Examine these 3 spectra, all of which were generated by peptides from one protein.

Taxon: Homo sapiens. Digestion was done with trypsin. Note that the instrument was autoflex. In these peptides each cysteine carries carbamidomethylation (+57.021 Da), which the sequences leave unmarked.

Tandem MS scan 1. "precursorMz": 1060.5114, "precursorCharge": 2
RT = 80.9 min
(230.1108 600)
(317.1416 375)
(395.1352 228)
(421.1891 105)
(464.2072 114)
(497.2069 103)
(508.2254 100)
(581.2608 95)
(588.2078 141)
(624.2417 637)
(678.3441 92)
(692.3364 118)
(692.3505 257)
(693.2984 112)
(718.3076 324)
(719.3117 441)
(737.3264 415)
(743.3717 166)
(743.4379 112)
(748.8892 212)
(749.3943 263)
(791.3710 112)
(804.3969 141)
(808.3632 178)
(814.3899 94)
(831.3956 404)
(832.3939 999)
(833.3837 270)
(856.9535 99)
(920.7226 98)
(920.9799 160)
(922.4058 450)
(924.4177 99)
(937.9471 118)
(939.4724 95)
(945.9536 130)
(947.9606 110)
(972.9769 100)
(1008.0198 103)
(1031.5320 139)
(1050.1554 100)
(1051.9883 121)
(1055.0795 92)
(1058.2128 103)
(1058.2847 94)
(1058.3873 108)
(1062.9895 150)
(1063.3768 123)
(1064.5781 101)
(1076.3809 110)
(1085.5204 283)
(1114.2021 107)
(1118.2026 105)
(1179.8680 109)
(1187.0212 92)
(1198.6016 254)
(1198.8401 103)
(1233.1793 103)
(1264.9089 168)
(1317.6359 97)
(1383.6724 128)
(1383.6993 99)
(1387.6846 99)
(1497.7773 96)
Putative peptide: HLYTLDGGDIINALCFSPN (99%)
Fragment ions:
230.1108,y2
317.1416,y3
395.1352,int CFS
421.1891,int LCF
464.2072,y4
624.2417,y5
692.3505,b13^2+
719.3117,y6-H2O
737.3264,y6
743.3717,b6
748.8892,b14^2+
749.3943,b14^2+ isotope
808.3632,y7
922.4058,y8
945.9536,b17^2+
1051.9883,p-NH3^2+
1085.5204,b10
1198.6016,b11
1383.6993,b13

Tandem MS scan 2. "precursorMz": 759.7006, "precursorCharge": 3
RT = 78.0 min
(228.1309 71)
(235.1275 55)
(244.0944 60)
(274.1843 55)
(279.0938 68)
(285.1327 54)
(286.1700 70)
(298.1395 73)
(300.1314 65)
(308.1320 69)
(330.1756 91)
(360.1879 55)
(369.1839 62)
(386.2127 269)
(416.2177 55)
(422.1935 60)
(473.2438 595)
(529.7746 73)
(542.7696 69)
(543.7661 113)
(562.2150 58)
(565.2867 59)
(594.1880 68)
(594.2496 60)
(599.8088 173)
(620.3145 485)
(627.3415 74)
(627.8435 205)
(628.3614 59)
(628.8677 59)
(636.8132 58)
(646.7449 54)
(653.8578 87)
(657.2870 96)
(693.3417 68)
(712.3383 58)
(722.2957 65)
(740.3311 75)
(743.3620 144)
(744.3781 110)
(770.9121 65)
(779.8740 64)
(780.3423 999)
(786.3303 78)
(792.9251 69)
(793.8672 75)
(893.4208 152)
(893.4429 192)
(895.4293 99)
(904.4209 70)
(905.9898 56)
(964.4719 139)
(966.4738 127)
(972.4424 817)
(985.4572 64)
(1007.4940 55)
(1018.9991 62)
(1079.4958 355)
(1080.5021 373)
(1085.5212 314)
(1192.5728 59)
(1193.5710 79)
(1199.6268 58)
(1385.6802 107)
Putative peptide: HLYTLDGGDIIN[Deamidated]ALCFSPNR (99%)
Fragment ions:
369.1839,y3-NH3
386.2127,y3
473.2438,y4
599.8088,b11^2+
620.3145,y5
743.3620,b6
780.3423,y6
893.4208,y7
964.4719,y8
972.4424,b9
1079.4958,y9
1080.5021,y9 isotope
1085.5212,b10
1192.5728,y10
1193.5710,y10 isotope

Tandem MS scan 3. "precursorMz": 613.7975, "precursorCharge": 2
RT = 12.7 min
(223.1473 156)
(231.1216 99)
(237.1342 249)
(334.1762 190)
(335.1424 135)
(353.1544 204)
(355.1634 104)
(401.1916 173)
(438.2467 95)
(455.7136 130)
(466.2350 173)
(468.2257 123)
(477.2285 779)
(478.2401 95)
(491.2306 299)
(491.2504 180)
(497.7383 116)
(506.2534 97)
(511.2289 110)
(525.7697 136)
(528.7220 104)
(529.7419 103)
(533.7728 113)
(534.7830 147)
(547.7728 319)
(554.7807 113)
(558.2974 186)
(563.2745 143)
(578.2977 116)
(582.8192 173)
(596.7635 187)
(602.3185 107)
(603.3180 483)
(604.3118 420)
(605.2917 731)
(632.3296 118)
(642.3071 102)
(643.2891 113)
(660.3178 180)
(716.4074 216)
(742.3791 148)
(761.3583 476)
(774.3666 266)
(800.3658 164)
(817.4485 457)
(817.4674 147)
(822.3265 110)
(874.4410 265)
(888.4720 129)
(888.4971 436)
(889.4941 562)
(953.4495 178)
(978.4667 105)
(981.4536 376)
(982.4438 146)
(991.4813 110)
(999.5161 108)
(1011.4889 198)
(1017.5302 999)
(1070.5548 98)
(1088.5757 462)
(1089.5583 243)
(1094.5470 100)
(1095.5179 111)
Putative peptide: TNHIGHTGYLN (99%)
Fragment ions:
334.1762,int GYL
335.1424,b3-H2O
353.1544,b3
401.1916,b8-NH3^2+
438.2467,a4
466.2350,b4
491.2306,b9^2+
497.7383,y9-NH3^2+
506.2534,y9^2+
547.7728,b10^2+
563.2745,y10^2+
605.2917,p-NH3^2+
632.3296,a6
642.3071,b6-H2O
643.2891,b6-NH3
660.3178,b6
761.3583,b7
800.3658,b8-H2O
874.4410,y8
981.4536,b9
1011.4889,y9
1094.5470,b10

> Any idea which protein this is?
Small ribosomal subunit protein RACK1 (RACK1, P63244).

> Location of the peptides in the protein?
TNHIGHTGYLN (186-196), HLYTLDGGDIINALCFSPN (226-244), HLYTLDGGDIINALCFSPNR (226-245).

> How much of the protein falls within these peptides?
The peptides cover 31 of the 317 residues, i.e. 10%.